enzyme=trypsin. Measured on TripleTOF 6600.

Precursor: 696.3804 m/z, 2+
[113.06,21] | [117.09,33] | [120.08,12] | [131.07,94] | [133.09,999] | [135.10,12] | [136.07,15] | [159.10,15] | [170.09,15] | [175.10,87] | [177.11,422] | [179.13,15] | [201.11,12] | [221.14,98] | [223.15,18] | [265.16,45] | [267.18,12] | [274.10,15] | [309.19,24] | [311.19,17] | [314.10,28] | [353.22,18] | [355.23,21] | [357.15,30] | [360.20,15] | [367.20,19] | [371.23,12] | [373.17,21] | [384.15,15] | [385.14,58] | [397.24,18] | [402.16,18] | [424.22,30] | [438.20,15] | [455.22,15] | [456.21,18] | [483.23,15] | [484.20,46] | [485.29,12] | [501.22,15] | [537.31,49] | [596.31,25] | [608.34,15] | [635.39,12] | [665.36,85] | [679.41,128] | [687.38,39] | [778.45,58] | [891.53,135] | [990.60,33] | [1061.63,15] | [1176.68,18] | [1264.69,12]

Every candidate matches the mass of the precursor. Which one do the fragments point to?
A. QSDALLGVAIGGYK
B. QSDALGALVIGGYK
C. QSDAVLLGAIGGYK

Answer C: QSDAVLLGAIGGYK. Matching the b and y ions to the spectrum gives 8 for A, 7 for B and 12 for C.

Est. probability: 99%
Peak labels: 136.07 (Imm-Y); 274.10 (int(SDA)); 314.10 (b(3)-NH3); 355.23 (int(LLGA)); 367.20 (y(3)); 384.15 (b(4)-H2O); 385.14 (b(4)-NH3); 402.16 (b(4)); 424.22 (y(4)); 483.23 (b(5)-H2O); 484.20 (b(5)-NH3); 501.22 (b(5)); 537.31 (y(5)); 596.31 (b(6)-H2O); 608.34 (y(6)); 665.36 (y(7)); 687.38 (precursor-H2O²⁺); 778.45 (y(8)); 891.53 (y(9)); 990.60 (y(10)); 1061.63 (y(11)); 1176.68 (y(12))